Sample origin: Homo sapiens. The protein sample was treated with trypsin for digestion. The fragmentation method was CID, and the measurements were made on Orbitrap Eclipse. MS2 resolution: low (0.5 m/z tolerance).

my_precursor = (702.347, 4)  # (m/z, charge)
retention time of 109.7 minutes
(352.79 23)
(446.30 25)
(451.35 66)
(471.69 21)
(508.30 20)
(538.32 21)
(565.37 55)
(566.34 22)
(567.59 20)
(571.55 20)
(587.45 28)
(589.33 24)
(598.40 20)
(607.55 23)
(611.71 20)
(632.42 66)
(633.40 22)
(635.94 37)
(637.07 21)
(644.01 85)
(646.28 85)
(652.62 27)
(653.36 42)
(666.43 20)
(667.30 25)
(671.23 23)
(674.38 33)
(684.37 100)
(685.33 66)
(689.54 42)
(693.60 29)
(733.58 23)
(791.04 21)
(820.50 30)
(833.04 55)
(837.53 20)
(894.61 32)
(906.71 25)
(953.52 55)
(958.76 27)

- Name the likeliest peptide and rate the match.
  (tmtpro)-DVLGMAQDEMAQAFEDWNK(tmtpro)
Confidence in the match: 99%
Lower-ranked matches: -

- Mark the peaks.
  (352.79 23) ?
(446.30 25) ?
(451.35 66) y1
(471.69 21) ?
(508.30 20) ?
(538.32 21) ?
(565.37 55) y2
(566.34 22) y2 isotope
(567.59 20) ?
(571.55 20) ?
(587.45 28) ?
(589.33 24) ?
(598.40 20) ?
(607.55 23) y7++
(611.71 20) ?
(632.42 66) b3 or b9++
(633.40 22) ?
(635.94 37) ?
(637.07 21) ?
(644.01 85) ?
(646.28 85) ?
(652.62 27) ?
(653.36 42) ?
(666.43 20) ?
(667.30 25) ?
(671.23 23) ?
(674.38 33) ?
(684.37 100) ?
(685.33 66) ?
(689.54 42) b4
(693.60 29) ?
(733.58 23) b11++
(791.04 21) ?
(820.50 30) b5
(833.04 55) b13++
(837.53 20) ?
(894.61 32) y12++
(906.71 25) b14++
(953.52 55) ?
(958.76 27) y13++

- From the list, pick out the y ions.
  y1, y2, y7, y12 and y13.

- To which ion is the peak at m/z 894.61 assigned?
  The identity of the m/z 894.61 peak is y12++: the last 12 residues (DEMAQAFEDWNK), charge 2+.

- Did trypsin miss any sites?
  No missed cleavages.

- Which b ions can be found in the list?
  b4, b5, b11, b13 and b14.